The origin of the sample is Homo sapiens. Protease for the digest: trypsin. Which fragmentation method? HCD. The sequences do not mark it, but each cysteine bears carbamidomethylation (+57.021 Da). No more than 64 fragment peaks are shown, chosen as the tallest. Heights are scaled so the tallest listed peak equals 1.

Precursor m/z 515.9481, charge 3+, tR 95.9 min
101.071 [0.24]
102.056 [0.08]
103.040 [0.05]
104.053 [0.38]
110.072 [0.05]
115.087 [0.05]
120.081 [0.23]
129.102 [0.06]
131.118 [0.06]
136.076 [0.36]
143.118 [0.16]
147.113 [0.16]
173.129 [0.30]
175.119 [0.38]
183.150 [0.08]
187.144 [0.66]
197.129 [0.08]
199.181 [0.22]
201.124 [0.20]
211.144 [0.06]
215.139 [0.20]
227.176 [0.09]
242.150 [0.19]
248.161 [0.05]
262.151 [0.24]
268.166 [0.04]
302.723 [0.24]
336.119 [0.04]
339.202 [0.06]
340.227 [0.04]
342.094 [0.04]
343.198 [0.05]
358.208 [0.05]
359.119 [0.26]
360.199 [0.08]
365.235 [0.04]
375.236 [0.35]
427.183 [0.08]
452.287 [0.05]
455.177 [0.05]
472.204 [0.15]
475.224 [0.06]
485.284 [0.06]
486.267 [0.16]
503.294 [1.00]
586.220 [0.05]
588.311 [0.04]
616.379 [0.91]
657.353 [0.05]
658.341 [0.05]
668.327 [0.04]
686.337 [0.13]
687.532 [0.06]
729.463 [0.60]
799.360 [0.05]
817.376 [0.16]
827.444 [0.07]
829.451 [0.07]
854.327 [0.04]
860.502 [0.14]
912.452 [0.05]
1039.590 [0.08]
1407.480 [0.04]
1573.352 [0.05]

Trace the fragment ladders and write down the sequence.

With m/z 515.9481 and charge 3+, the precursor has a neutral mass of 1544.822 Da.

y-ion ladder, read starting at the C-terminus, from H2O plus a proton (19.018):
y1 175.119: +156.101 = R
y2 262.151: +87.032 = S
y3 375.236: +113.085 = L/I
y4 503.294: +128.058 = Q
y5 616.379: +113.085 = L/I
y6 729.463: +113.084 = L/I
y7 860.502: +131.039 = M
The last y ion falls 685.33 short of MH+, which corresponds to residues not identified by this step

Take a proton (1.007) as the start and read the b series from the N-terminus:
b2 215.139: +214.132 = possibly L/I + T
b3 343.198: +128.059 = Q
b(n) 686.337: +343.139 = residues not identified by this step
b(n) 817.376: +131.039 = M

Reading, N- to C-terminus: <gap 214.132>Q<gap 343.139>MLLQLSR (unresolved stretches are given as masses). Mass does not tell L from I, so L stands for either.

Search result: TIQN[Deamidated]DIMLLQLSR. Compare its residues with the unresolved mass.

214.132 = TI (calculated 214.132)
343.139 = N[Deamidated]DI (calculated 343.138)
Total: 1544.823 Da calculated, 1544.822 Da from the precursor.

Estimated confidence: good, 95%
Peak labels: {"101.071": "immonium Q", "104.053": "immonium M", "173.129": "internal LS-CO", "175.119": "y1", "187.144": "a2", "197.129": "b2-H2O", "199.181": "internal LL-CO", "201.124": "internal LS", "215.139": "b2", "227.176": "internal LL", "242.150": "internal IQ", "262.151": "y2", "343.198": "b3", "358.208": "y3-NH3", "359.119": "internal QN[Deamidated]D", "365.235": "y6²⁺", "375.236": "y3", "472.204": "internal IQN[Deamidated]D", "485.284": "y4-H2O", "486.267": "y4-NH3", "503.294": "y4", "616.379": "y5", "657.353": "y11-H2O²⁺", "658.341": "a6", "668.327": "b6-H2O", "686.337": "b6", "729.463": "y6", "799.360": "b7-H2O", "817.376": "b7", "860.502": "y7", "912.452": "b8-H2O"}